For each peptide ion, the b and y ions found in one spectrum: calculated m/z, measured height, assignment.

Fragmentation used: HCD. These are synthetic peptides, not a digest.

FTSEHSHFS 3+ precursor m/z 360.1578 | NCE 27
* {106.05, 12} y1
* {249.12, 10} b2
* {253.12, 40} y2
* {307.64, 20} y5(2+)
* {372.16, 27} y6(2+)
* {390.18, 16} y3
* {413.68, 30} b7(2+)
* {415.68, 60} y7(2+)
* {466.20, 100} y8(2+)
* {477.21, 21} y4
* {614.27, 29} y5
* {743.31, 15} y6
* {826.35, 3} b7
* {830.34, 9} y7

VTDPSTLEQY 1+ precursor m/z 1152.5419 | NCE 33
* {182.08, 51} y1
* {201.12, 30} b2
* {310.14, 80} y2
* {316.15, 87} b3
* {413.20, 60} b4
* {439.18, 26} y3
* {552.27, 17} y4
* {601.28, 79} b6
* {653.31, 7} y5
* {714.37, 100} b7
* {837.40, 60} y7
* {843.41, 55} b8
* {952.43, 2} y8
* {971.47, 9} b9

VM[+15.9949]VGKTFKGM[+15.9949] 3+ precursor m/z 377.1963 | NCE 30
* {166.05, 35} y1
* {223.07, 42} y2
* {247.11, 75} b2
* {249.62, 2} y4(2+)
* {300.15, 8} y5(2+)
* {346.18, 7} b3
* {351.17, 69} y3
* {364.19, 19} y6(2+)
* {392.70, 47} y7(2+)
* {403.20, 6} b4
* {442.24, 56} y8(2+)
* {498.24, 96} y4
* {515.76, 69} y9(2+)
* {599.29, 100} y5
* {727.38, 13} y6
* {784.40, 69} y7
* {883.47, 6} y8

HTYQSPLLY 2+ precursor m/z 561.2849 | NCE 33
* {182.08, 53} y1
* {239.11, 14} b2
* {265.62, 3} b4(2+)
* {295.17, 26} y2
* {309.14, 6} b5(2+)
* {357.66, 6} b6(2+)
* {402.18, 7} b3
* {414.21, 2} b7(2+)
* {505.30, 2} y4
* {530.24, 19} b4
* {617.27, 66} b5
* {714.32, 5} b6
* {827.40, 100} b7
* {940.49, 14} b8

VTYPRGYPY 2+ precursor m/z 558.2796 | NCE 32
* {182.08, 6} y1
* {201.12, 25} b2
* {279.13, 69} y2
* {376.69, 2} y6(2+)
* {458.22, 4} y7(2+)
* {467.74, 1} b8(2+)
* {617.34, 2} b5
* {655.32, 4} y5
* {674.36, 7} b6
* {752.37, 100} y6
* {837.43, 49} b7
* {915.44, 90} y7
* {1016.48, 52} y8

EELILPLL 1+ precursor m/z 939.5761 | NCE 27
* {245.19, 11} y2
* {259.09, 16} b2
* {342.24, 100} y3
* {372.18, 94} b3
* {455.32, 41} y4
* {485.26, 83} b4
* {598.34, 14} b5

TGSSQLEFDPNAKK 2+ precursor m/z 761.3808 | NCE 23
* {147.11, 10} y1
* {159.08, 4} b2
* {246.11, 7} b3
* {275.21, 9} y2
* {333.14, 4} b4
* {346.24, 3} y3
* {460.29, 1} y4
* {461.20, 16} b5
* {557.34, 100} y5
* {574.28, 19} b6
* {595.31, 7} y10(2+)
* {638.83, 21} y11(2+)
* {672.37, 20} y6
* {682.35, 22} y12(2+)
* {703.33, 18} b7
* {710.86, 9} y13(2+)
* {819.44, 34} y7
* {850.39, 7} b8
* {948.48, 51} y8
* {965.42, 47} b9
* {1061.56, 36} y9
* {1189.62, 7} y10
* {1247.55, 4} b12
* {1276.65, 4} y11
* {1375.65, 4} b13

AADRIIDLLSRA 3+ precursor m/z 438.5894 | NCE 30
* {143.08, 18} b2
* {207.61, 4} b4(2+)
* {223.64, 5} y4(2+)
* {246.16, 2} y2
* {264.15, 2} b5(2+)
* {280.18, 2} y5(2+)
* {333.19, 76} y3
* {378.21, 6} b7(2+)
* {414.21, 27} b4
* {446.27, 100} y4
* {527.29, 42} b5
* {528.83, 17} y9(2+)
* {559.36, 48} y5
* {586.34, 78} y10(2+)
* {612.86, 6} b11(2+)
* {621.86, 68} y11(2+)
* {640.38, 8} b6
* {674.38, 60} y6
* {755.40, 82} b7
* {787.47, 6} y7
* {868.49, 18} b8

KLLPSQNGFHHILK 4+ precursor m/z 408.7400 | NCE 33
* {147.11, 69} y1
* {242.19, 20} b2
* {255.67, 11} y4(2+)
* {260.20, 39} y2
* {270.18, 3} b5(2+)
* {324.20, 15} y5(2+)
* {355.27, 100} b3
* {373.28, 14} y3
* {394.21, 1} y10(3+)
* {397.74, 5} y6(2+)
* {426.25, 22} y7(2+)
* {426.56, 3} y11(3+)
* {452.32, 20} b4
* {483.27, 17} y8(2+)
* {510.34, 25} y4
* {539.36, 9} b5
* {590.81, 6} y10(2+)
* {639.34, 1} y11(2+)
* {647.40, 18} y5
* {667.41, 4} b6
* {794.47, 3} y6
* {851.49, 4} y7
* {965.53, 3} y8

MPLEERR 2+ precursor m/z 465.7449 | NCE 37
* {175.12, 45} y1
* {229.10, 5} b2
* {295.16, 2} y4(2+)
* {331.22, 13} y2
* {342.18, 8} b3
* {351.70, 8} y5(2+)
* {400.22, 100} y6(2+)
* {460.26, 7} y3
* {471.23, 4} b4
* {589.31, 8} y4
* {600.27, 3} b5
* {702.39, 11} y5
* {756.37, 3} b6
* {799.44, 11} y6

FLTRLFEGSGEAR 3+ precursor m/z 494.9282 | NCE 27
* {246.16, 8} y2
* {260.13, 2} y5(2+)
* {261.16, 7} b2
* {375.20, 2} y3
* {432.22, 10} y4
* {518.31, 3} b4
* {519.25, 6} y5
* {561.29, 3} y10(2+)
* {576.27, 21} y6
* {611.81, 100} y11(2+)
* {631.39, 3} b5
* {668.35, 32} y12(2+)
* {705.32, 8} y7
* {778.46, 5} b6
* {907.50, 4} b7
* {964.53, 2} b8

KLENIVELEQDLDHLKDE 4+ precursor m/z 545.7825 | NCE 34
* {148.06, 27} y1
* {242.19, 7} b2
* {263.09, 13} y2
* {321.17, 2} y5(2+)
* {349.22, 3} b6(2+)
* {371.23, 4} b3
* {391.18, 21} y3
* {485.27, 28} b4
* {492.74, 7} y8(2+)
* {504.27, 10} y4
* {556.76, 11} y9(2+)
* {598.36, 100} b5
* {621.29, 18} y10(2+)
* {641.33, 12} y5
* {677.83, 23} y11(2+)
* {697.42, 12} b6
* {742.35, 16} y12(2+)
* {756.35, 8} y6
* {791.88, 2} y13(2+)
* {826.47, 14} b7
* {869.44, 7} y7
* {984.46, 11} y8
* {1112.52, 5} y9
* {1241.56, 6} y10

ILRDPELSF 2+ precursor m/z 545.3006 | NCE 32
* {166.09, 60} y1
* {227.18, 2} b2
* {249.66, 1} b4(2+)
* {253.12, 64} y2
* {362.70, 8} b6(2+)
* {366.20, 2} y3
* {383.28, 4} b3
* {419.25, 3} b7(2+)
* {462.76, 5} b8(2+)
* {498.30, 16} b4
* {595.36, 3} b5
* {724.40, 100} b6
* {837.48, 68} b7
* {863.43, 10} y7
* {924.51, 29} b8
* {976.51, 5} y8

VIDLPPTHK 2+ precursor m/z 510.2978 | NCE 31
* {147.11, 4} y1
* {213.16, 21} b2
* {284.17, 5} y2
* {290.17, 3} y5(2+)
* {328.19, 46} b3
* {346.71, 2} y6(2+)
* {385.22, 2} y3
* {441.27, 2} b4
* {460.76, 3} y8(2+)
* {482.27, 11} y4
* {579.32, 100} y5
* {692.41, 22} y6
* {807.44, 65} y7
* {920.52, 6} y8